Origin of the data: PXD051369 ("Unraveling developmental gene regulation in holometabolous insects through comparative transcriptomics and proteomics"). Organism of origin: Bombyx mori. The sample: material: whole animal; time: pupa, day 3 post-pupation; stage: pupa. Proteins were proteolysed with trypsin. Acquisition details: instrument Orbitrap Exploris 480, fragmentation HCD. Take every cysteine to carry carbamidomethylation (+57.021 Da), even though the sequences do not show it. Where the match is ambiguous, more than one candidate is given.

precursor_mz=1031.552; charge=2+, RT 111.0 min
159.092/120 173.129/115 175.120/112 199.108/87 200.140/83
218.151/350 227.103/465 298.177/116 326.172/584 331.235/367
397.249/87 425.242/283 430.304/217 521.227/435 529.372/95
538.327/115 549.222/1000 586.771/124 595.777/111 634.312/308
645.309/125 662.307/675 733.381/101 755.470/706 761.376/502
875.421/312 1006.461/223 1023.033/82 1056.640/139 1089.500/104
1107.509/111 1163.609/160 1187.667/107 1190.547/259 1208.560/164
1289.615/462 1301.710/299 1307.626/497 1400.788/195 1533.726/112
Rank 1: [-17.0265]-QWGGHLVNMTTVPEVVLAK
Posterior probability: 90%
Modified residues: cyclisation to pyroglutamate on the N-terminus; Formula: C94H148N24O26S; Bonds covered: 12 of 18; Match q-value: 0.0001; From protein: S-methyl-5'-thioadenosine phosphorylase (733102, Q1HQ82); Protein positions: 185-203; Species: Bombyx mori; Measured neutral mass: 2061.089 Da
Explained peaks: y(2) 218.151; y(3) 331.235; y(4) 430.304; y(5) 529.372; y(7) 755.470; y(10) 1056.640; y(11) 1187.667; y(12) 1301.710; y(13) 1400.788; b(5) 549.222; b(6) 662.307; b(7) 761.376; b(8) 875.421; b(9) 1006.461; b(10) 1107.509; b(11) 1208.560; b(12) 1307.626; b(14) 1533.726; y(2)-18 200.140; b(10)-18 1089.500; b(11)-18 1190.547; b(11)-18(2+) 595.777; b(12)-18 1289.615; b(12)-18(2+) 645.309; a(5) 521.227; a(6) 634.312; a(7) 733.381; precursor-17(2+) 1023.033; internal-PE-28 199.108; internal-PE 227.103; internal-TVP 298.177; internal-VPE 326.172; internal-VPEV 425.242; internal-PEVVL 538.327; imm W 159.092